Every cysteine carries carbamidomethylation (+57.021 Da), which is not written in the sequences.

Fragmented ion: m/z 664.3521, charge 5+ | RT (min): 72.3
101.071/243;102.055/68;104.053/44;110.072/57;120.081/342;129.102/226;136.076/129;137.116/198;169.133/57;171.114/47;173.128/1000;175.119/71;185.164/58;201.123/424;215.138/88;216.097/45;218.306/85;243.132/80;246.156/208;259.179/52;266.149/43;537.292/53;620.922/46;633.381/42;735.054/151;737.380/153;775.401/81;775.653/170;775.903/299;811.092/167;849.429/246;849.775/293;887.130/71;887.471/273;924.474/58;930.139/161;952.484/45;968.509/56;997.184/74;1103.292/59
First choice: TVQSLEIDLDSMRNLKASLENSLREVEAR isolated at M+1 - fairly high
Mods: none | From protein: Keratin, type I cytoskeletal 18 (KRT18, P05783) | Organism: Homo sapiens | Stretches of unproven order: T1-V2, Q3-L5, L9-D10, S11-K16, A17-E20, N21-E27
Peaks accounted for: 175.12 [y1]; 246.16 [y2]; 537.29 [y9^2]; 737.38 [y13^2]; 735.05 [y19^3]; 811.09 [y21^3]; 849.43 [y22^3]; 887.13 [y23^3]; 930.14 [y24^3]; 201.12 [b2]; 173.13 [a2]; 215.14 [internal-LE-CO]; 216.10 [internal-QS]; 243.13 [internal-LE]; 101.07 [immonium Q]; 102.06 [immonium E]; 104.05 [immonium M]; 887.47 [y23^3 isotope]

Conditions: The origin of the sample is Homo sapiens. Experimental condition: strain: MCF-7; material: cell lysate; method: SILAC, Q Exactive; silac pair: MCF-7 vs MCF-7 control. The digesting enzyme was trypsin. Fragmentation method: HCD.